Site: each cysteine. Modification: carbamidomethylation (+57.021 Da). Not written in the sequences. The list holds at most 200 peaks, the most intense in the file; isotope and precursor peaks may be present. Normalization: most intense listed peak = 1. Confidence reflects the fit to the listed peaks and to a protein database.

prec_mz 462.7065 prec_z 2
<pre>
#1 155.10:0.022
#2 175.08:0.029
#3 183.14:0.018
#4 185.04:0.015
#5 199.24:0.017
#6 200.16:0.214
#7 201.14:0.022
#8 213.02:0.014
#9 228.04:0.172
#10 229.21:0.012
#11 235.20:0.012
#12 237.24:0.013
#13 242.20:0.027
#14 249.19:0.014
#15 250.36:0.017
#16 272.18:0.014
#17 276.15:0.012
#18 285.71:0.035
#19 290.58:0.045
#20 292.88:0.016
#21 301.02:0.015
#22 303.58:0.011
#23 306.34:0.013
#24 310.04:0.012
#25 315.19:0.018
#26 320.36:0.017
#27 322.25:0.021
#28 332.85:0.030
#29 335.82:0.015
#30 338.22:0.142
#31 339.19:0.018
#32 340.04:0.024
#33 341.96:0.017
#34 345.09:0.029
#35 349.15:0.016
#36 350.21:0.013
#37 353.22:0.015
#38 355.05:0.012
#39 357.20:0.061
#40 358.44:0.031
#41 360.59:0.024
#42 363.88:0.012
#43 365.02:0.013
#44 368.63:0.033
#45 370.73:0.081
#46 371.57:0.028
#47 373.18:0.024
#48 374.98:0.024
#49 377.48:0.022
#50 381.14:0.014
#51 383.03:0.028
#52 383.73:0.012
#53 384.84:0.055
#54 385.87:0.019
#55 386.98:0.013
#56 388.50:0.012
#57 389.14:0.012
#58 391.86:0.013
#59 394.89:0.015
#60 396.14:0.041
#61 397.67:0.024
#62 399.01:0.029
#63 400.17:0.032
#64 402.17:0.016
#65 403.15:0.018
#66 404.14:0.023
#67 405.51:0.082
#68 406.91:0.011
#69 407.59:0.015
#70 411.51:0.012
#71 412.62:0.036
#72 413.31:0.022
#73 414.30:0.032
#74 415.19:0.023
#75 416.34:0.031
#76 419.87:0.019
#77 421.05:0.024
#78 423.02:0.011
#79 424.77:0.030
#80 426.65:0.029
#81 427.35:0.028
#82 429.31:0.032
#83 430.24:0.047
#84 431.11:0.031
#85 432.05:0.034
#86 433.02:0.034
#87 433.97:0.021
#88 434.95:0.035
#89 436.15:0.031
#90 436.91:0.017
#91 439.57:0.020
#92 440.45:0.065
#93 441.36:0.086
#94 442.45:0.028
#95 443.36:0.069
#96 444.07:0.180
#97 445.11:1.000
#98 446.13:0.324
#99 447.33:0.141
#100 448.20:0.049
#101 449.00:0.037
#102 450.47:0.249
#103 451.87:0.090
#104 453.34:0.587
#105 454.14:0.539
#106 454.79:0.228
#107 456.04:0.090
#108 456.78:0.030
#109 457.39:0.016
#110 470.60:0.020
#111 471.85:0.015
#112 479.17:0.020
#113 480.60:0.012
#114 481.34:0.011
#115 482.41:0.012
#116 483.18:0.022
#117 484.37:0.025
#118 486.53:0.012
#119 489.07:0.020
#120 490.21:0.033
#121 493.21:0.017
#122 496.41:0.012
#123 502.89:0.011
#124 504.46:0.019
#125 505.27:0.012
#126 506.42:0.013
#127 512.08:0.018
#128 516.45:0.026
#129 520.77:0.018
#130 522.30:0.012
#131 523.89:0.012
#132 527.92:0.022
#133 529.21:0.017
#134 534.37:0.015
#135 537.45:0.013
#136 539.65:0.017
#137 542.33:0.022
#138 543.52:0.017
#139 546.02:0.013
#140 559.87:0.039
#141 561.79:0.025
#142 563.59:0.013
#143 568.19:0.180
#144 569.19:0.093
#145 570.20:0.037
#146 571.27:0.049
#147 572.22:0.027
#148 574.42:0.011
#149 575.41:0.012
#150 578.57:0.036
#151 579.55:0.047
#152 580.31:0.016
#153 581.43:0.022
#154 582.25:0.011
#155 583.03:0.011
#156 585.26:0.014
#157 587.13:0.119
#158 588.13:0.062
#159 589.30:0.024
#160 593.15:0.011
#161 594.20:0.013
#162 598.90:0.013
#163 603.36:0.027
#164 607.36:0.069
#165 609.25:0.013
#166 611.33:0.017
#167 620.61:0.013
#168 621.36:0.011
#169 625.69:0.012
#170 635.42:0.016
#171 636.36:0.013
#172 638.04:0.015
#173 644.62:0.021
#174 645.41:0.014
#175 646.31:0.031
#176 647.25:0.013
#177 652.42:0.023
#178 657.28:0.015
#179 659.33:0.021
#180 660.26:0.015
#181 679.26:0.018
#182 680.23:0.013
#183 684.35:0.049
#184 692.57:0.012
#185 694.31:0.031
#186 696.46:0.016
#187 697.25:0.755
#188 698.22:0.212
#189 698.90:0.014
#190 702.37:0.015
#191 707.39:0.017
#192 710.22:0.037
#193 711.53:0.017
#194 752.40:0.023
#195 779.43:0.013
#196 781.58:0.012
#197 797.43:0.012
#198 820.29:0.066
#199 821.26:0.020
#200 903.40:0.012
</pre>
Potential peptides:
  NLEDDYR | high, 99%
Modifications: none
Elemental formula: C38H57N11O16
Precursor mass error: -0.0 ppm
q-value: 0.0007
Protein: V-type proton ATPase catalytic subunit A (KP509_37G042600, A0A8T2Q8K7)
Position in protein: 617-623
Taxon: Ceratopteris richardii
Observed mass: 923.398 Da
Order not fixed by the main ion series: none
What each peak is: y(1) +R at 175.08, y(2) +Y at 338.22, y(4) +DD at 568.19, y(5) +E at 697.25, y(6) 2+ +L at 405.51, b(2) +NL at 228.04, b(3) +E at 357.20, b(5) +DD at 587.13, a(2) at 200.16, b(5) 13C at 588.13, y(5) 13C at 698.22

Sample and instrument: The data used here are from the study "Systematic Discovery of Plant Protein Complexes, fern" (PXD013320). The sample originates from Ceratopteris richardii. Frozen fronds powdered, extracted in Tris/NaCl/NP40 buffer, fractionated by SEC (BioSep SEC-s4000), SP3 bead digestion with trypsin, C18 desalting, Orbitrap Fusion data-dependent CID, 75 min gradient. The sample: run type: fraction series; material: frond extract; extract: native extract, size exclusion chromatography. Proteins were proteolysed with trypsin. The mass spectrometer was Orbitrap Fusion. MS2 resolution: low (0.5 m/z tolerance).